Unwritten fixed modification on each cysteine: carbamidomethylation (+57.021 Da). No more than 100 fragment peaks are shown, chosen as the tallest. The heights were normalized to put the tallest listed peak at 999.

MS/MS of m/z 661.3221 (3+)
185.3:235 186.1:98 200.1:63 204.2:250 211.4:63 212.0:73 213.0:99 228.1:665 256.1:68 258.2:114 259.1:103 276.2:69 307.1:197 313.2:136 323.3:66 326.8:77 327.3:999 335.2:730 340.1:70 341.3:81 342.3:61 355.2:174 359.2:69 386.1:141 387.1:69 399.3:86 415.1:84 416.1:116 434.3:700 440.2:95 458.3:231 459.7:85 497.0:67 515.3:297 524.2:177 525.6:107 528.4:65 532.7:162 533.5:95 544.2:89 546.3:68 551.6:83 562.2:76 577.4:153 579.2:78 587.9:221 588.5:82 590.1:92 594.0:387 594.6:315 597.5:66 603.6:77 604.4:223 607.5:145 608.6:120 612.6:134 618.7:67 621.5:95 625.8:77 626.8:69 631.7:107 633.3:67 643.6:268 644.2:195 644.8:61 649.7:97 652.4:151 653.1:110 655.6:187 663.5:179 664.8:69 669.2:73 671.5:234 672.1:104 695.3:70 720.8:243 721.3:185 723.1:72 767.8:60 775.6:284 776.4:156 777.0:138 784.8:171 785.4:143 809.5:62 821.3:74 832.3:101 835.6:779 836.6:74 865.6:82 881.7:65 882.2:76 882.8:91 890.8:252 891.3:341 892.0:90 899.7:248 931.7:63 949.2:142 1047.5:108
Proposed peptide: ALQTQVQCQQQHEQQK (very high)
Modifications: only the fixed ones | Molecular formula: C80H132N28O29S | Calculated monoisotopic mass: 1980.9436 Da | Share of listed intensity explained: 20% | Bond coverage: 6 of 15 | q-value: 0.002 | From protein: Spindle assembly abnormal protein 6 homolog (Sass6, Q80UK7) | Residues: 221-236 | Protein's organism: Mus musculus | Residues whose order the peaks leave open: A1-L2, T4-Q5, C8-Q11, H12-K16
Ion assignments:
  185.3 b2
  313.2 b3
  335.2 y5^2+
  515.3 y4-NH3
  607.5 y9^2+
  655.6 precursor-H2O^3+
  671.5 y10^2+
  720.8 y11^2+
  835.6 y13^2+
  899.7 y14^2+

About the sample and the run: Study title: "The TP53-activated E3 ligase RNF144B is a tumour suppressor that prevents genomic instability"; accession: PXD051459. Material from Mus musculus was analysed. Conditions of this sample: material: oncogene-expressing (E1A, HRas G12V) mouse embryonic fibroblasts; genotype: control shRNA (Renilla); medium: DMEM with 10% FBS. The digesting enzyme was trypsin. The measurements used Orbitrap Eclipse as the mass spectrometer and HCD for fragmentation. MS2 resolution: low (0.5 m/z tolerance).